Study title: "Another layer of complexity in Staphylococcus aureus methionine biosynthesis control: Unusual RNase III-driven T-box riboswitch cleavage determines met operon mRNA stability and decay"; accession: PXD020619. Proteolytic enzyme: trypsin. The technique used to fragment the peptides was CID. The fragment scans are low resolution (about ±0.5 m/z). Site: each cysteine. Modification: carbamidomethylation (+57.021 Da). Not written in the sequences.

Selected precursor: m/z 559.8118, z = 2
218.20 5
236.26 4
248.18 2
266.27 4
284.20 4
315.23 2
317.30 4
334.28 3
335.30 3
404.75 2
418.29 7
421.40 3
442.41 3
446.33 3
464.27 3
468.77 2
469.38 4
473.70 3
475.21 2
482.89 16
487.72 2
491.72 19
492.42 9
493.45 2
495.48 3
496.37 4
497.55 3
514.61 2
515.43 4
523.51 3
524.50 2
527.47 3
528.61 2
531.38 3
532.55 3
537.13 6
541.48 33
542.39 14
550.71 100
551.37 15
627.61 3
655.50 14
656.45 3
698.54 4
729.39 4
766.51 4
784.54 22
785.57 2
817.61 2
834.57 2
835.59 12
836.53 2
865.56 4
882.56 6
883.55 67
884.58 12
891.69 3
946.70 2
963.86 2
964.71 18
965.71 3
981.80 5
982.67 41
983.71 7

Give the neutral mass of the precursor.
Neutral mass: 1117.609 Da; formula: (m/z − 1.00728) × 2.

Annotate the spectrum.
421.40 is y3+, 492.42 is y4+, 655.50 is y5+, 784.54 is y6+, 883.55 is y7+, 442.41 is y7++, 982.67 is y8+, 491.72 is y8++, 236.26 is b2+, 335.30 is b3+, 627.61 is b5+, 698.54 is b6+, 835.59 is b7+, 964.71 is b8+, 266.27 is y2-H2O+, 766.51 is y6-H2O+, 865.56 is y7-H2O+, 317.30 is b3-H2O+, 446.33 is b4-H2O+, 817.61 is b7-H2O+, 946.70 is b8-H2O+, 482.89 is b8++ or y8-H2O++, 550.71 is p-H2O++, 493.45 is y4+ isotope, 656.45 is y5+ isotope, 785.57 is y6+ isotope, 836.53 is b7+ isotope, 884.58 is y7+ isotope, 983.71 is y8+ isotope

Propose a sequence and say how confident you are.
K(+8.01)VVEYAHEK(+8.01) 99%

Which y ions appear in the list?
y3, y4, y5, y6, y7 and y8.

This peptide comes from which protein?
Fructose-bisphosphate aldolase (fba, P67477), residues 122 to 130.

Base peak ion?
The peak at m/z 550.71 is the ion p-H2O++, which here means the whole peptide after loss of water.

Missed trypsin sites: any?
None present.